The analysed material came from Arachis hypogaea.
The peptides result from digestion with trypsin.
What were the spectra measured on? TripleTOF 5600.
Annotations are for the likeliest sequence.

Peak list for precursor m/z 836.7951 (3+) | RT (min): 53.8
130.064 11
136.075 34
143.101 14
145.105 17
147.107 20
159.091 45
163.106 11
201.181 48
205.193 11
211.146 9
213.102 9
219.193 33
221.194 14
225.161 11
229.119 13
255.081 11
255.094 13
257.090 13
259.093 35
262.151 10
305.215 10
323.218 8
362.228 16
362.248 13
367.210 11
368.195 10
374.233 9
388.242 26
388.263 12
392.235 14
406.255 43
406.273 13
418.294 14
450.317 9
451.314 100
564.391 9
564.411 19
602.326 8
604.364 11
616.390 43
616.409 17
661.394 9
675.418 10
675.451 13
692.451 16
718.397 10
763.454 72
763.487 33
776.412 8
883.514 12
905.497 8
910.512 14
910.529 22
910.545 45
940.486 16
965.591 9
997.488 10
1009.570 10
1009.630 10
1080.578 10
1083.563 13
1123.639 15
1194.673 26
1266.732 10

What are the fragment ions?
451.314 → y1 +K[+304.2054]
564.411 → y2 +I
692.451 → y3 +Q
1080.578 → y6 +DSW
406.255 → b1 +[+304.2054]-T
616.390 → b3 +PI
763.454 → b4 +F
910.529 → b5 +F
1123.639 → b7 +VN
1194.673 → b8 +A
675.418 → y3-NH3
136.075 → imm. Y
159.091 → imm. W

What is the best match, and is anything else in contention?
[+304.2054]-TPIFFVNAAYDSWQIK[+304.2054]
Est. probability: 0.99

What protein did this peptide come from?
Pectin acetylesterase (Ahy_Scaffold1g107304, A0A444WV96), residues 258 to 273; number of other genes with the same peptide: 2.

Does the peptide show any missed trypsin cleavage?
None.

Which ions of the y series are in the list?
y1, y2, y3 and y6.